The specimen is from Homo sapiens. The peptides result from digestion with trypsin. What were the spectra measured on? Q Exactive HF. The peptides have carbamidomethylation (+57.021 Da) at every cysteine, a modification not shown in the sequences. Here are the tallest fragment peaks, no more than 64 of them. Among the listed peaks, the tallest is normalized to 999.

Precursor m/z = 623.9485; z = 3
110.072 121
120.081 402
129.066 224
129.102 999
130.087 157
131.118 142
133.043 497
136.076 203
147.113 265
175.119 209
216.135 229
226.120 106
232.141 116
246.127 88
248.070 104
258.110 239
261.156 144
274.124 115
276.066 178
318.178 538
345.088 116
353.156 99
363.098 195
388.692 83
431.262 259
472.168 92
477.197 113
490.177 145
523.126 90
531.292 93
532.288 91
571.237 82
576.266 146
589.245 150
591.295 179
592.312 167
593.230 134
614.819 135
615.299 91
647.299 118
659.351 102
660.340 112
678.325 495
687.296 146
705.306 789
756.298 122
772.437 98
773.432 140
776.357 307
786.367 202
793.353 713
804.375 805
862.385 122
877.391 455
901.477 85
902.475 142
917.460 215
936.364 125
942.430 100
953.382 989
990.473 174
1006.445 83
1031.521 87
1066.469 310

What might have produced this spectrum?
SKSGSEEVLCDSCIGNK
Confidence: secure
Close rivals: none close

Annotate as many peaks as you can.
129.102 is y1-H2O+, 130.087 is y1-NH3+, 133.043 is imm. C(cam), 147.113 is y1+, 216.135 is b2+, 246.127 is internal-LC-CO, 248.070 is internal-SC, 261.156 is y2+, 274.124 is internal-LC, 276.066 is internal-CD, 318.178 is y3+, 345.088 is internal-CDS-H2O, 353.156 is b7++, 363.098 is internal-CDS, 431.262 is y4+, 477.197 is y8++, 523.126 is internal-CDSC, 576.266 is b6+, 591.295 is y5+, 678.325 is y6+, 687.296 is b7-H2O+, 705.306 is b7+, 786.367 is b8-H2O+, 793.353 is y7+, 804.375 is b8+, 917.460 is b9+, 936.364 is y8-NH3+, 953.382 is y8+, 1066.469 is y9+

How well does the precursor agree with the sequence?
We calculate m/z 623.9488, so the error is -0.4 ppm.

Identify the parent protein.
Tripartite motif-containing protein 29 (TRIM29, Q14134), residues 164 to 180.

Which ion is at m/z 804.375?
The annotation at m/z 804.375 is b8+, which stands for the first 8 residues (SKSGSEEV), charge 1+.

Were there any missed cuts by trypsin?
1, on the C-terminal side of K2.